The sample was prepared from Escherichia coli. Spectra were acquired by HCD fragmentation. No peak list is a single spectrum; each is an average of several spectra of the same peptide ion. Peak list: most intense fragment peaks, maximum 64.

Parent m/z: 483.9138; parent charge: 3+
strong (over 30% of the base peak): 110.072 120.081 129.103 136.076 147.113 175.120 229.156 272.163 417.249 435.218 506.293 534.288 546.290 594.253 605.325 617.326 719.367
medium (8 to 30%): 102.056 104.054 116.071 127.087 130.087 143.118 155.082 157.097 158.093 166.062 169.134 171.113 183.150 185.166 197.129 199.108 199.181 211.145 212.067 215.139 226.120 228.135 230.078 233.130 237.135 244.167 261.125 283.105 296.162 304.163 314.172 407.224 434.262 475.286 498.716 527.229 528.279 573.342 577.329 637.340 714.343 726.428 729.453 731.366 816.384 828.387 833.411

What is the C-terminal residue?
R, that is, arginine.

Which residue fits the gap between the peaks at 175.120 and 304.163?
Between the peaks lies a gap of 129.043, matching glutamate (E), for which the residue mass is 129.043.

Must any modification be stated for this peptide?
The answer is no.

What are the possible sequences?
{"RFMVANNAELER": "confident, 99%"}

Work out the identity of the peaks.
546.29 y4
534.29 b4
417.25 y3
175.12 y1
435.22 b3
719.37 b6
605.33 b5
120.08 F immonium
617.33 y5
506.29 a4
528.28 y4-H2O
833.41 b7
304.16 y2
577.33 a5
102.06 E immonium
731.37 y6
816.38 b7-NH3
143.12 internal VA-CO
104.05 M immonium
158.09 y1-NH3
828.39 y7-NH3
171.11 internal VA
314.17 internal AEL
407.22 a3
714.34 y6-NH3
296.16 internal AEL-H2O

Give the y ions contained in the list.
y1, y2, y3, y4, y5 and y6.